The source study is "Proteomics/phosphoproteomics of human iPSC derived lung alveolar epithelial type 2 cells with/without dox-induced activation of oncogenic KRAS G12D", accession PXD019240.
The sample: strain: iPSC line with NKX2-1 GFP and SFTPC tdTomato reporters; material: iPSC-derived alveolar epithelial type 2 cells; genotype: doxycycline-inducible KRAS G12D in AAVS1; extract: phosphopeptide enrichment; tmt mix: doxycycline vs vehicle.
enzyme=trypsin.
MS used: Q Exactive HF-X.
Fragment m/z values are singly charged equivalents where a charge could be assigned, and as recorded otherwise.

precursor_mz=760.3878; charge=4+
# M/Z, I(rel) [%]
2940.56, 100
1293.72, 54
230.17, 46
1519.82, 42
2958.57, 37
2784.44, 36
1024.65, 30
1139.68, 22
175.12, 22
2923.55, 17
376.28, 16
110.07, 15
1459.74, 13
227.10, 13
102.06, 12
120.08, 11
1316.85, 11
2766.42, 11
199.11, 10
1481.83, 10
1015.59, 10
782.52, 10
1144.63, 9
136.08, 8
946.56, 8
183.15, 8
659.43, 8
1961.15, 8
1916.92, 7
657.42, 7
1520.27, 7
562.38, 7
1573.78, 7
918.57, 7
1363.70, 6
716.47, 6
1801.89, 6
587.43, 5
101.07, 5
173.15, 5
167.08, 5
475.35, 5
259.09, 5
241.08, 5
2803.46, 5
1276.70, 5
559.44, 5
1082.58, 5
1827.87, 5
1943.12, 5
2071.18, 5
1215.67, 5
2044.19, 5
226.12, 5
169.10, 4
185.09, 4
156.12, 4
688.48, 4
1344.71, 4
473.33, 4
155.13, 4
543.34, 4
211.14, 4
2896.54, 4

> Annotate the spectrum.
  230.17 tag ion
  1024.65 y6
  1139.68 y7
  175.12 y1
  110.07 imm H
  1459.74 b9-H3PO4
  102.06 imm E
  1481.83 y10
  1015.59 b5-H3PO4
  782.52 y4
  1144.63 b6-H3PO4
  946.56 b4
  1916.92 b13-H3PO4
  1573.78 b10-H3PO4
  918.57 a4
  716.47 b2
  1801.89 b12-H3PO4
  587.43 b1
  559.44 a1
  1215.67 b7-H3PO4
  688.48 a2
  1344.71 b8-H3PO4

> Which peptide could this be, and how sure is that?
{"(tmt)-K(tmt)ETES(ph)EAEDNLDDLEK(tmt)HLR": "95%"}

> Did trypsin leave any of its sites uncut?
2, located after K1 and K16.

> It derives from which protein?
Serine/arginine repetitive matrix protein 1 (SRRM1, Q8IYB3), residues 870 to 888.

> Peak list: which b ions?
b1, b2 and b4.

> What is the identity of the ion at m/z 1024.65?
What appears at m/z 1024.65 is y6, namely the last 6 residues (LEKHLR), charge 1+.